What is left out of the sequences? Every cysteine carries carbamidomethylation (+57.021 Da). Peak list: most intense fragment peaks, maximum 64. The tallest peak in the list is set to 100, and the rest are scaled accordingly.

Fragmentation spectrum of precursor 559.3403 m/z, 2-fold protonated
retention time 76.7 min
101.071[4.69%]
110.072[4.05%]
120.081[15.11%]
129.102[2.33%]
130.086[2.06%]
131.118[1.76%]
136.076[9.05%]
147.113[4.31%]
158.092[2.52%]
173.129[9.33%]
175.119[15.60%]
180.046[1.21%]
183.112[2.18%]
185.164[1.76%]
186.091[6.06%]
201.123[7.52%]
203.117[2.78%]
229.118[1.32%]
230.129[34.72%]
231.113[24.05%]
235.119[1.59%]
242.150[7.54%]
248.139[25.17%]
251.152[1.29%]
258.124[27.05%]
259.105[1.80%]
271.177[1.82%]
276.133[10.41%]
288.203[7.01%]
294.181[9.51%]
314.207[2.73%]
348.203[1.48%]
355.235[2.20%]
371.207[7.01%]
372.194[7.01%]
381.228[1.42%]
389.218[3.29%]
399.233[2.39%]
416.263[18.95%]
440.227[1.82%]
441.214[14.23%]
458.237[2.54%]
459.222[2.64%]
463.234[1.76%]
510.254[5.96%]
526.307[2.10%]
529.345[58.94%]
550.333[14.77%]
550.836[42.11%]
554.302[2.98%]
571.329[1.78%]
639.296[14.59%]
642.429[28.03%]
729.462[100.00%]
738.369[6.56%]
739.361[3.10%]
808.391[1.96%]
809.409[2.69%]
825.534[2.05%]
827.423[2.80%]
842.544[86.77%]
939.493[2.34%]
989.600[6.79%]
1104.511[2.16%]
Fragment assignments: 175.119 [y1 +R]; 288.203 [y2 +I]; 416.263 [y3 +Q]; 529.345 [y4 +I]; 642.429 [y5 +I]; 729.462 [y6 +S]; 842.544 [y7 +L]; 276.133 [b2 +QF]; 389.218 [b3 +L]; 158.092 [y1-NH3]; 271.177 [y2-NH3]; 399.233 [y3-NH3]; 258.124 [b2-H2O]; 259.105 [b2-NH3]; 371.207 [b3-H2O]; 372.194 [b3-NH3]; 458.237 [b4-H2O]; 459.222 [b4-NH3]; 101.071 [a1]; 248.139 [a2]; 550.333 [precursor-H2O++]; 173.129 [internal LS-CO]; 183.112 [internal LS-H2O]; 201.123 [internal LS]; 242.150 [internal IQ]; 314.207 [internal LSI]; 355.235 [internal IIQ]; 120.081 [imm F]
Likeliest peptide: QFLSIIQIR 99%
Modifications: none | Elemental formula: C52H88N14O13 | Calculated mass: 1116.6655 Da | Explained intensity: 68% | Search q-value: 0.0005 | Source protein: Dynein heavy chain at 16F (Dhc16F, Q9VWZ3) | Organism: Drosophila melanogaster | Measured neutral mass: 1116.666 Da | Residues the ladder does not order: Q1-F2
Likely co-fragmented peptide: LPHIDYSLVESEFK [z=3] - 147.113 [y1]; 294.181 [y2]; 348.203 [b3]; 510.254 [y4]; 639.296 [y5]; 738.369 [y6]; 939.493 [b8]

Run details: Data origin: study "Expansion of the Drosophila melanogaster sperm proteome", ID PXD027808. The sample derives from Drosophila melanogaster. Sample conditions: strain: w1118; material: sperm from seminal vesicles; time: 7 days old; medium: cornmeal medium. Proteins were subjected to digestion with trypsin. MS instrument: Q Exactive.